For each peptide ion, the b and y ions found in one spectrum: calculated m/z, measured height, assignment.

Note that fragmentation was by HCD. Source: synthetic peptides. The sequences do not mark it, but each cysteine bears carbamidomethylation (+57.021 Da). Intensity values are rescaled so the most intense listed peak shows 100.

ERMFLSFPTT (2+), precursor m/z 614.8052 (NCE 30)
120.066 8 y1+
221.113 7 y2+
286.151 2 b2+
318.166 65 y3+
382.692 1 b6++
456.226 2 b7++
465.234 6 y4+
564.260 4 b4+
677.344 12 b5+
764.376 28 b6+
911.444 100 b7+
1109.545 4 b9+

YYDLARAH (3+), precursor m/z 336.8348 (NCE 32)
156.077 45 y1+
227.114 15 y2+
227.630 9 y4++
284.172 17 y5++
341.685 8 y6++
383.215 17 y3+
454.252 100 y4+
567.336 64 y5+
682.363 76 y6+

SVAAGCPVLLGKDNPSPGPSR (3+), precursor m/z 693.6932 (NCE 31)
175.119 3 y1+
187.108 61 b2+
257.143 3 y5++
258.145 41 b3+
329.182 7 b4+
349.185 2 y7++
359.204 2 y3+
386.203 3 b5+
416.225 3 y4+
513.278 35 y5+
527.767 2 y10++
546.234 2 b6+
556.278 12 y11++
600.310 5 y6+
612.820 11 y12++
669.362 24 y13++
697.363 24 y7+
718.896 5 y14++
767.423 100 y15++
811.406 20 y8+
847.438 13 y16++
875.949 38 y17++
911.467 30 y18++
926.433 15 y9+
946.986 68 y19++
1054.528 8 y10+
1111.549 42 y11+
1224.633 21 y12+
1337.717 13 y13+
1533.838 7 y15+

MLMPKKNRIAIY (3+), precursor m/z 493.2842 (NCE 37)
182.081 100 y1+
245.132 62 b2+
295.165 9 y2+
500.283 12 b8++
503.314 24 y8++
551.840 82 y9++
592.344 13 b10++
617.360 23 y10++
635.388 11 y5+
749.430 45 y6+
877.525 96 y7+
1005.620 44 y8+
1102.673 72 y9+

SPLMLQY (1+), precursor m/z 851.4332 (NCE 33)
182.081 2 y1+
185.092 17 b2+
298.176 100 b3+
310.140 12 y2+
423.224 5 y3+
429.217 65 b4+
542.301 30 b5+
670.359 8 b6+
764.401 2 y6+

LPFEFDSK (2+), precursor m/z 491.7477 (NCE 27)
147.113 2 y1+
211.144 8 b2+
234.145 33 y2+
358.213 1 b3+
386.679 2 y6++
435.206 100 y7++
487.255 2 b4+
496.240 6 y4+
625.283 9 y5+
749.350 15 b6+
772.351 31 y6+
869.404 26 y7+

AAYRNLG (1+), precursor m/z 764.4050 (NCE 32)
143.081 4 b2+
306.145 14 b3+
459.267 16 y4+
462.246 100 b4+
576.289 48 b5+
622.331 16 y5+
689.373 29 b6+

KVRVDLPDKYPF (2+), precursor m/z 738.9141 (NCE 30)
166.086 1 y1+
263.139 100 y2+
384.272 1 b3+
404.756 1 b7++
426.202 11 y3+
462.269 2 b8++
526.317 14 b9++
554.297 1 y4+
598.367 13 b5+
607.848 41 b10++
656.375 8 b11++
711.451 10 b6+
766.377 1 y6+
879.461 1 y7+
923.531 17 b8+
1051.626 17 b9+
1214.689 28 b10+